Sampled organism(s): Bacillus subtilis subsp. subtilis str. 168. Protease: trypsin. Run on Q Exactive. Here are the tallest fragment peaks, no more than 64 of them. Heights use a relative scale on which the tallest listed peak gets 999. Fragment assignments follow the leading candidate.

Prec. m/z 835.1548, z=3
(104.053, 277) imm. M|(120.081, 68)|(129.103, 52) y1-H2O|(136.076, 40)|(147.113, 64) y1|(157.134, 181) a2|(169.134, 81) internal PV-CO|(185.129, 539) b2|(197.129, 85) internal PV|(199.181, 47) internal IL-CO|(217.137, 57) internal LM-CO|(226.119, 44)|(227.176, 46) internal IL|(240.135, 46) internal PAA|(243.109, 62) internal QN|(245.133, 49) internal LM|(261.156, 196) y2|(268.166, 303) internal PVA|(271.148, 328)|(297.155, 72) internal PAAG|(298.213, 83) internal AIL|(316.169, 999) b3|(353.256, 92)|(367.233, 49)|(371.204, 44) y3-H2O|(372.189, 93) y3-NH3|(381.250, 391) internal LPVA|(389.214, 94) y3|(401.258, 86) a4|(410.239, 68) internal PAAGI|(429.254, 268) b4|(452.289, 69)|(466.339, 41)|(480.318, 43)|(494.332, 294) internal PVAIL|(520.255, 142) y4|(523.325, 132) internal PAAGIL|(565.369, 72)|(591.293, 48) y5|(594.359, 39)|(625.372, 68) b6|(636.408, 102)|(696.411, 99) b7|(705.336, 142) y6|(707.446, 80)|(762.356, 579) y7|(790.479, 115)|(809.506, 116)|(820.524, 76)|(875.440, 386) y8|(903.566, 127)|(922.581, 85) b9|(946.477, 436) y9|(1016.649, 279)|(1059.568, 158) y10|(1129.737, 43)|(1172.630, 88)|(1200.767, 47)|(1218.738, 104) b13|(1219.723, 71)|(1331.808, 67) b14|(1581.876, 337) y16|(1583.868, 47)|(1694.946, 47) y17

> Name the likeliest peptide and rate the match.
1. ALMLPVAILPAAGILLAIGNAMQNK, probability 99%